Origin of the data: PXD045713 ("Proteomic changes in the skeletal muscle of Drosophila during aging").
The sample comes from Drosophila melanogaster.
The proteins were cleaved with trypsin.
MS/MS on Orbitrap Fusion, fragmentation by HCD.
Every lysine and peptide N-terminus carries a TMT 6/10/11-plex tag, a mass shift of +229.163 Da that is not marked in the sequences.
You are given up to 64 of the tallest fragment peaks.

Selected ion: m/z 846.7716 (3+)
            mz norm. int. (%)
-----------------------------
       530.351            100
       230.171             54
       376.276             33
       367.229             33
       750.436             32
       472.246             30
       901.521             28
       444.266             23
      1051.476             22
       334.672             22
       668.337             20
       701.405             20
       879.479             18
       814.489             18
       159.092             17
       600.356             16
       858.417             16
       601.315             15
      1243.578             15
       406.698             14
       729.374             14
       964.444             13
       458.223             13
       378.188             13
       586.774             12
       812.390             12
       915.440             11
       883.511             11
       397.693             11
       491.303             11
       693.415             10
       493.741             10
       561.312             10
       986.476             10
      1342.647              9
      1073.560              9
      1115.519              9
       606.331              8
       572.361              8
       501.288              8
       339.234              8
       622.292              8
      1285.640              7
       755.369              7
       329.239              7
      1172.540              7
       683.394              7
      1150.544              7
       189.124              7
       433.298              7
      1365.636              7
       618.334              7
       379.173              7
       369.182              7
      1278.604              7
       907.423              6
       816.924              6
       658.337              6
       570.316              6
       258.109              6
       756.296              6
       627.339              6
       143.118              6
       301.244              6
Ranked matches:
- VDGVTLSHTNPDGHEGYPGK: 99%
PTMs: only the fixed ones; Molecular formula: C105[13C]8H174N28[15N]2O36; Precursor error: +0.5 ppm; Intensity explained: 49%; Bond coverage: 16 of 19; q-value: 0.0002; Neutral mass: 2537.293 Da
Peaks accounted for:
ion	m/z
y3	530.35
tag ion	230.17
y1	376.28
y5	750.44
b7	901.52
b2	444.27
b5	701.41
y6	879.48
b6	814.49
b4	600.36
b7-H2O	883.51
y4	693.42
b9-H2O^2	561.31
y8	1073.56
a4	572.36
b3	501.29
y10	1285.64
b1	329.24
b5-H2O	683.39
y2	433.30
b10-H2O^2	618.33
b9^2	570.32
b10^2	627.34
a1	301.24